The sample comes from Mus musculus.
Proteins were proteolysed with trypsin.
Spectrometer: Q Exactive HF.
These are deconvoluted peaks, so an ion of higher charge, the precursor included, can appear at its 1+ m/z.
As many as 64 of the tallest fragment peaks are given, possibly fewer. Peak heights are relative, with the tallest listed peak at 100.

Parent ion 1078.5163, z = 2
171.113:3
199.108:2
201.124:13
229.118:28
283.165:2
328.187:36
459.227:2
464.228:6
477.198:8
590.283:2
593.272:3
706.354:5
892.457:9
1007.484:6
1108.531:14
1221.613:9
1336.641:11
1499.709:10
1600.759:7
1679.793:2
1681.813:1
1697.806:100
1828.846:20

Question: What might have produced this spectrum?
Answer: DIVMPTYDLTDSVLETMGR (firm)

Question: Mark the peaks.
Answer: 171.113 -> internal PT-CO, 199.108 -> internal PT, 201.124 -> a2, 229.118 -> b2, 328.187 -> b3, 459.227 -> b4, 464.228 -> y4, 477.198 -> internal PTYD, 590.283 -> internal PTYDL, 593.272 -> y5, 706.354 -> y6, 892.457 -> y8, 1007.484 -> y9, 1108.531 -> y10, 1221.613 -> y11, 1336.641 -> y12, 1499.709 -> y13, 1600.759 -> y14, 1679.793 -> y15-H2O, 1697.806 -> y15, 1828.846 -> y16

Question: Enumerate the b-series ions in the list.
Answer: b2, b3 and b4.

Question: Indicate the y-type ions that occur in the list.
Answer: y4, y5, y6, y8, y9, y10, y11, y12, y13, y14, y15 and y16.